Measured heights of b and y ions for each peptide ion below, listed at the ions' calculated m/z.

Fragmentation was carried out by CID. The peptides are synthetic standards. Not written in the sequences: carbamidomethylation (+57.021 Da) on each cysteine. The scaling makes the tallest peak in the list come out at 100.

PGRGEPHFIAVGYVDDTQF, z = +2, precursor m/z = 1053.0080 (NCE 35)
294.145 ... 1 y_2
311.183 ... 1 b_3
368.204 ... 2 b_4
395.193 ... 4 y_3
496.259 ... 5 b_9(2+)
497.247 ... 41 b_5
510.219 ... 2 y_4
531.778 ... 10 b_10(2+)
581.312 ... 5 b_11(2+)
594.299 ... 4 b_6
609.823 ... 6 b_12(2+)
625.246 ... 3 y_5
691.354 ... 12 b_13(2+)
724.315 ... 8 y_6
731.358 ... 23 b_7
740.888 ... 12 b_14(2+)
756.362 ... 1 y_13(2+)
798.402 ... 45 b_15(2+)
855.915 ... 78 b_16(2+)
869.410 ... 1 y_15(2+)
878.427 ... 41 b_8
887.378 ... 5 y_7
897.920 ... 11 y_16(2+)
906.439 ... 21 b_17(2+)
944.400 ... 17 y_8
970.469 ... 93 b_18(2+)
975.971 ... 4 y_17(2+)
991.511 ... 80 b_9
1004.482 ... 5 y_18(2+)
1043.468 ... 7 y_9
1062.548 ... 29 b_10
1114.505 ... 17 y_10
1161.616 ... 100 b_11
1218.638 ... 14 b_12
1227.589 ... 9 y_11
1374.658 ... 4 y_12
1381.701 ... 21 b_13
1480.770 ... 16 b_14
1511.717 ... 2 y_13
1595.797 ... 10 b_15
1608.769 ... 30 y_14
1710.823 ... 10 b_16
1737.812 ... 1 y_15
1794.833 ... 4 y_16
1811.871 ... 1 b_17
1939.930 ... 1 b_18
1950.934 ... 1 y_17

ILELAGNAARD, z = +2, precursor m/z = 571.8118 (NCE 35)
227.175 ... 20 b_2
273.635 ... 1 y_5(2+)
290.146 ... 14 y_2
302.146 ... 1 y_6(2+)
356.218 ... 27 b_3
361.183 ... 20 y_3
394.206 ... 1 y_8(2+)
432.220 ... 15 y_4
458.728 ... 9 y_9(2+)
469.302 ... 20 b_4
505.293 ... 81 b_10(2+)
515.270 ... 4 y_10(2+)
540.339 ... 47 b_5
546.263 ... 13 y_5
597.361 ... 6 b_6
603.284 ... 100 y_6
674.322 ... 53 y_7
711.404 ... 4 b_7
782.441 ... 7 b_8
787.406 ... 31 y_8
853.478 ... 6 b_9
916.448 ... 42 y_9
1009.579 ... 1 b_10
1029.532 ... 2 y_10

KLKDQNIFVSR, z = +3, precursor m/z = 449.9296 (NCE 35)
175.119 ... 14 y_1
181.113 ... 1 y_3(2+)
242.186 ... 7 b_2
243.158 ... 3 b_4(2+)
254.648 ... 7 y_4(2+)
262.151 ... 8 y_2
307.187 ... 2 b_5(2+)
311.190 ... 5 y_5(2+)
361.219 ... 21 y_3
364.208 ... 5 b_6(2+)
368.211 ... 6 y_6(2+)
370.281 ... 1 b_3
420.751 ... 25 b_7(2+)
432.240 ... 55 y_7(2+)
485.308 ... 9 b_4
494.285 ... 10 b_8(2+)
508.288 ... 100 y_4
543.819 ... 4 b_9(2+)
553.801 ... 17 y_9(2+)
587.335 ... 7 b_10(2+)
610.343 ... 34 y_10(2+)
613.367 ... 3 b_5
621.372 ... 7 y_5
727.410 ... 3 b_6
735.415 ... 1 y_6
840.494 ... 2 b_7
863.473 ... 1 y_7
978.500 ... 1 y_8

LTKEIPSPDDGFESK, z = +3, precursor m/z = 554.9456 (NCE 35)
172.121 ... 1 b_3(2+)
182.097 ... 1 y_3(2+)
215.139 ... 3 b_2
234.145 ... 6 y_2
255.632 ... 1 y_4(2+)
284.142 ... 1 y_5(2+)
293.184 ... 1 b_5(2+)
341.656 ... 5 y_6(2+)
341.710 ... 5 b_6(2+)
343.234 ... 1 b_3
363.187 ... 1 y_3
385.226 ... 15 b_7(2+)
399.169 ... 1 y_7(2+)
433.753 ... 2 b_8(2+)
447.696 ... 100 y_8(2+)
472.277 ... 3 b_4
491.212 ... 5 y_9(2+)
491.266 ... 5 b_9(2+)
510.256 ... 1 y_4
539.738 ... 52 y_10(2+)
548.780 ... 79 b_10(2+)
567.277 ... 7 y_5
577.290 ... 1 b_11(2+)
585.361 ... 28 b_5
596.280 ... 5 y_11(2+)
650.825 ... 1 b_12(2+)
660.801 ... 1 y_12(2+)
682.304 ... 8 y_6
682.413 ... 8 b_6
715.346 ... 12 b_13(2+)
724.849 ... 16 y_13(2+)
758.862 ... 1 b_14(2+)
769.445 ... 36 b_7
775.373 ... 8 y_14(2+)
797.331 ... 7 y_7
866.498 ... 1 b_8
894.384 ... 25 y_8
981.416 ... 3 y_9
981.525 ... 3 b_9
1153.573 ... 1 b_11
1320.595 ... 1 y_12